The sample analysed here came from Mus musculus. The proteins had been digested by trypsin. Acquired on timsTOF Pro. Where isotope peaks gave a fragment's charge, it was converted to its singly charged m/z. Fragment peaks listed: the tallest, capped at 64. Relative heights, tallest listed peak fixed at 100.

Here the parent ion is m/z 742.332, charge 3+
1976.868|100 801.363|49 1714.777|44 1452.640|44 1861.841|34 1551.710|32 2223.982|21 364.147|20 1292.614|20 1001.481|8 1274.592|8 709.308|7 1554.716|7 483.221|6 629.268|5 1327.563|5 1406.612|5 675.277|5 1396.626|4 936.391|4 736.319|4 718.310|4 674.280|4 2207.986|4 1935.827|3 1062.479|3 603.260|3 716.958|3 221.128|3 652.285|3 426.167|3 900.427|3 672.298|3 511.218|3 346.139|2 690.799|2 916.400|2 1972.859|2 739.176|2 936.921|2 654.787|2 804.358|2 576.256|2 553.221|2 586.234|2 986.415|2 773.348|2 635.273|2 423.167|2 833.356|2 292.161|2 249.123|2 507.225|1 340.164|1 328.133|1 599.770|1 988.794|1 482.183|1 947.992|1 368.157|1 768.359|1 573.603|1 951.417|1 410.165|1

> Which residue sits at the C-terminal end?
R, arginine.

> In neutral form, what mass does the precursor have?
2223.974 Da [(m/z − 1.00728) × 3].

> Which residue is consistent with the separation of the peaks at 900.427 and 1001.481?
Peak-to-peak difference 101.054; matches threonine (T), residue mass 101.048.

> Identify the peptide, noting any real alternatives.
TFDFYVC[+57.0215]PGHTVPTGC[+57.0215]GGPR
Confidence: 0.99
Competing matches: -

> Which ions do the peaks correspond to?
1976.87	y18
801.36	y8
1714.78	y16
1452.64	y14
1861.84	y17
1551.71	y15
364.15	b3
1292.61	y13
1001.48	y10
1274.59	y13-H2O
483.22	a4
1406.61	b12-H2O
718.31	y14-NH3²⁺
674.28	b5
1935.83	b18-H2O
1062.48	y19²⁺
603.26	y6
221.13	a2
426.17	internal-DFY
900.43	y9
511.22	b4
346.14	b3-H2O
586.23	y6-NH3
773.35	b6
423.17	internal-YVC[+57.0215]
249.12	b2

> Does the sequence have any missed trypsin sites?
There are none.

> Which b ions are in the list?
b2, b3, b4, b5 and b6.

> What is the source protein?
MLV-related proviral Env polyprotein (P10404), residues 103 to 122 (not unique: other genes encoding it, 6).